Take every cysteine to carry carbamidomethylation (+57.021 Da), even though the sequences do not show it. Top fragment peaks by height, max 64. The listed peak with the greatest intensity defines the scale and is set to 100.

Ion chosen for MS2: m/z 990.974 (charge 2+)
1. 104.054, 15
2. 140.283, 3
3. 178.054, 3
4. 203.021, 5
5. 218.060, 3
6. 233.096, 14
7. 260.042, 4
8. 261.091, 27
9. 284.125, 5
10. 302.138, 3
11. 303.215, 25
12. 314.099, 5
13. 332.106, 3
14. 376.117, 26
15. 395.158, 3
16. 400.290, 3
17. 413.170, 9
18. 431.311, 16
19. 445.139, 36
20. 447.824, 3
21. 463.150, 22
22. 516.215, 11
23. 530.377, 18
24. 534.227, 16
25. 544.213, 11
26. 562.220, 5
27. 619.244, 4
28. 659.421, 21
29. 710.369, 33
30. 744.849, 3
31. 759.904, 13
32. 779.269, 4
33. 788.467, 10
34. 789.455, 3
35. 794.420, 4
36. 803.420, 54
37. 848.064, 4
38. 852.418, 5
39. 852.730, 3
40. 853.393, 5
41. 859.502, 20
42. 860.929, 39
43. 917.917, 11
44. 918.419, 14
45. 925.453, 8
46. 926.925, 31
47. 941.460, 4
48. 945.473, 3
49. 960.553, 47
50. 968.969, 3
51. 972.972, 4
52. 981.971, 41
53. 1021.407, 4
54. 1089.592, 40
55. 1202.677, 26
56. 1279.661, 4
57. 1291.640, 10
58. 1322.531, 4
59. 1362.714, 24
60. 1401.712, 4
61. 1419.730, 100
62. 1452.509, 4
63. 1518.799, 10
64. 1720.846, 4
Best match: MEDSVGCLETAEEVKRK
Chance of being right: 0.99
Other contenders: none
Modified residues: only the fixed ones; Formula: C80H137N23O31S2; Theoretical neutral mass: 1979.9292 Da; Protein: Myosin-9 (MYH9, P35579); Residues: 1373-1389; Species: Homo sapiens
Assignments:
1. 104.054, 15 imm M
2. 140.283, 3 ?
3. 178.054, 3 ?
4. 203.021, 5 ?
5. 218.060, 3 internal-GC
6. 233.096, 14 a2
7. 260.042, 4 ?
8. 261.091, 27 b2
9. 284.125, 5 internal-DSV-H2O
10. 302.138, 3 internal-DSV
11. 303.215, 25 y2
12. 314.099, 5 ?
13. 332.106, 3 ?
14. 376.117, 26 b3
15. 395.158, 3 ?
16. 400.290, 3 ?
17. 413.170, 9 ?
18. 431.311, 16 y3
19. 445.139, 36 b4-H2O
20. 447.824, 3 ?
21. 463.150, 22 b4
22. 516.215, 11 ?
23. 530.377, 18 y4
24. 534.227, 16 a5
25. 544.213, 11 b5-H2O
26. 562.220, 5 b5
27. 619.244, 4 b6
28. 659.421, 21 y5
29. 710.369, 33 y12++
30. 744.849, 3 ?
31. 759.904, 13 y13++
32. 779.269, 4 b7
33. 788.467, 10 y6
34. 789.455, 3 ?
35. 794.420, 4 y14-H2O++
36. 803.420, 54 y14++
37. 848.064, 4 ?
38. 852.418, 5 y15-NH3++
39. 852.730, 3 ?
40. 853.393, 5 ?
41. 859.502, 20 y7
42. 860.929, 39 y15++
43. 917.917, 11 b16++
44. 918.419, 14 b16++ M+1
45. 925.453, 8 y16++
46. 926.925, 31 ?
47. 941.460, 4 ?
48. 945.473, 3 ?
49. 960.553, 47 y8
50. 968.969, 3 ?
51. 972.972, 4 ?
52. 981.971, 41 parent-H2O++
53. 1021.407, 4 b9
54. 1089.592, 40 y9
55. 1202.677, 26 y10
56. 1279.661, 4 ?
57. 1291.640, 10 ?
58. 1322.531, 4 b12
59. 1362.714, 24 y11
60. 1401.712, 4 y12-H2O
61. 1419.730, 100 y12
62. 1452.509, 4 ?
63. 1518.799, 10 y13
64. 1720.846, 4 y15

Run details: The sample under study is from Homo sapiens. Sample details: strain: HUVEC; material: endothelial cell lysate immunoprecipitate; treatment: VEGF; time: 30 min; extract: control IP (mouse IgG); method: nanoLC-MS/MS Q Exactive, label-free DDA. Digestion was done with trypsin. Fragment ions were generated by HCD.